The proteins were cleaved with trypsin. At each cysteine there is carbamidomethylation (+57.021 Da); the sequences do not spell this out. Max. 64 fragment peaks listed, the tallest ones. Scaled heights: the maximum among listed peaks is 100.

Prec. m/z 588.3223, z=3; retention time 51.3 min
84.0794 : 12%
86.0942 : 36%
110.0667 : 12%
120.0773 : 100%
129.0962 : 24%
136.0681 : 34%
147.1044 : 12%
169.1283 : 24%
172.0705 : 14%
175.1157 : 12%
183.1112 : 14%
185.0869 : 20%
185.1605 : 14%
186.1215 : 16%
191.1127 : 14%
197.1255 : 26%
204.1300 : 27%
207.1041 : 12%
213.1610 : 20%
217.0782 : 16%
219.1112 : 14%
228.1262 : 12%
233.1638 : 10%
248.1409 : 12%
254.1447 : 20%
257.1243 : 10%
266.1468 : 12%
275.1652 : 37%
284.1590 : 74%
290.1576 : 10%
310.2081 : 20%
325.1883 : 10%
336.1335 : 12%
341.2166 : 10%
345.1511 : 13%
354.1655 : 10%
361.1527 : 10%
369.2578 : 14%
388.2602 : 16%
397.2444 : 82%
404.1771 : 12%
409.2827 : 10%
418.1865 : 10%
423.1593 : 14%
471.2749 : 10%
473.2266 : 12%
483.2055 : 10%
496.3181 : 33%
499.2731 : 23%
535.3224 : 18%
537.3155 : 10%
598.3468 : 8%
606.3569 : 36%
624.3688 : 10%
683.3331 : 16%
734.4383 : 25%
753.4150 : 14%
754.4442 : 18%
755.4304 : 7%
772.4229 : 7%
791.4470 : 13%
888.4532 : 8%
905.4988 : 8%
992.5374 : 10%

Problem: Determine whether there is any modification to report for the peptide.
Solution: No reportable modification.

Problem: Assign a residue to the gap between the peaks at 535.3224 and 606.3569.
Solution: The residue mass of alanine (A) is 71.0371, which matches the gap of 71.0345.

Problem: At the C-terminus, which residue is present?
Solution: It is lysine (K).

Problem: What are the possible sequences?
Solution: SPVIVQFSNGGAAFIAGK
Confidence in the match: 99%
Alternatives: nothing close

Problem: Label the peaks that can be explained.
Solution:
  204.1300 y2
  275.1652 y3
  388.2602 y4
  535.3224 y5
  606.3569 y6
  734.4383 y8
  791.4470 y9
  905.4988 y10
  992.5374 y11
  185.0869 b2
  284.1590 b3
  397.2444 b4
  496.3181 b5
  624.3688 b6
  186.1215 y4-NH3++
  888.4532 y10-NH3
  266.1468 b3-H2O
  753.4150 b7-H2O
  172.0705 internal-NG
  185.1605 internal-VI-CO
  197.1255 internal-PV
  213.1610 internal-VI
  219.1112 internal-AF
  257.1243 internal-GGAA
  310.2081 internal-PVI
  341.2166 internal-IVQ
  409.2827 internal-PVIV
  84.0794 Imm-K-NH3
  86.0942 Imm-L/I

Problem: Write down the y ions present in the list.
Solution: y2, y3, y4, y5, y6, y8, y9, y10 and y11.

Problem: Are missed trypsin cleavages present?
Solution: No site was missed.